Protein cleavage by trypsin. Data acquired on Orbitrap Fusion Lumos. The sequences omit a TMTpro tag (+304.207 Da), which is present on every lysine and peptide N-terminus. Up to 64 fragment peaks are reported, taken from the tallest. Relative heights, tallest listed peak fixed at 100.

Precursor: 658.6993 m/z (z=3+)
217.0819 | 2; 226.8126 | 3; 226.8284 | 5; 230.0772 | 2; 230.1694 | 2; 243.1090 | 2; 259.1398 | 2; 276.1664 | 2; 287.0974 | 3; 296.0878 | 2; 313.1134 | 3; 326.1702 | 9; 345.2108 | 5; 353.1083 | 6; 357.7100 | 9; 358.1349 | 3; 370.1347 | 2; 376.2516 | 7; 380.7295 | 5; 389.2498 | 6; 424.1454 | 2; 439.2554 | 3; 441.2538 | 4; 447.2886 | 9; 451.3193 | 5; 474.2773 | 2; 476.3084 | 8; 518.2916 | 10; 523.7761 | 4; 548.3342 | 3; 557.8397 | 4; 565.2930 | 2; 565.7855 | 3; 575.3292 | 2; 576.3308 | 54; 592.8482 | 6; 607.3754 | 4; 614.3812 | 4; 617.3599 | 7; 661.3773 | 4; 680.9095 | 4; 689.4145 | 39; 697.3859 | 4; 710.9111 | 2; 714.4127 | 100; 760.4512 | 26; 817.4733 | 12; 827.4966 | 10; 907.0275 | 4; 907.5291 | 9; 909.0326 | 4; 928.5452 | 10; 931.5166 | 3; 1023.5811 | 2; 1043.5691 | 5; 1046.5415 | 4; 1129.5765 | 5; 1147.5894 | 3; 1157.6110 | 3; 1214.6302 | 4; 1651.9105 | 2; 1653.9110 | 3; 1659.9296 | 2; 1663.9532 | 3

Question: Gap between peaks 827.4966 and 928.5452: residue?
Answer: The gap equals 101.0486 and corresponds to threonine (T), which has a residue mass of 101.0477.

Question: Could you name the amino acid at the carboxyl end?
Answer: Arginine (R)

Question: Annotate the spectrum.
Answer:
mz,ion
276.1664,y2
389.2498,y3
518.2916,y4
617.3599,y5
714.4127,y6
357.7100,y6^2+
827.4966,y7
928.5452,y8
1043.5691,y9
1157.6110,y10
1214.6302,y11
376.2516,b1
447.2886,b2
576.3308,b3
689.4145,b4
760.4512,b5
817.4733,b6
931.5166,b7
1046.5415,b8
1147.5894,b9
259.1398,y2-17
697.3859,y6-17
1129.5765,b9-18
548.3342,a3
217.0819,internal-DT
230.0772,internal-ND
243.1090,internal-AGN
287.0974,internal-GND
326.1702,internal-PVE
358.1349,internal-AGND
439.2554,internal-IPVE

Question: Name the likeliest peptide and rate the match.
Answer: AAELAGNDTIPVEITR
Assignment confidence: 99%

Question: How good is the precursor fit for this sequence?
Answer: That is an error of +0.3 ppm, since the calculated m/z is 658.6991.

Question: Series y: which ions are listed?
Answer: y2, y3, y4, y5, y6, y7, y8, y9, y10 and y11.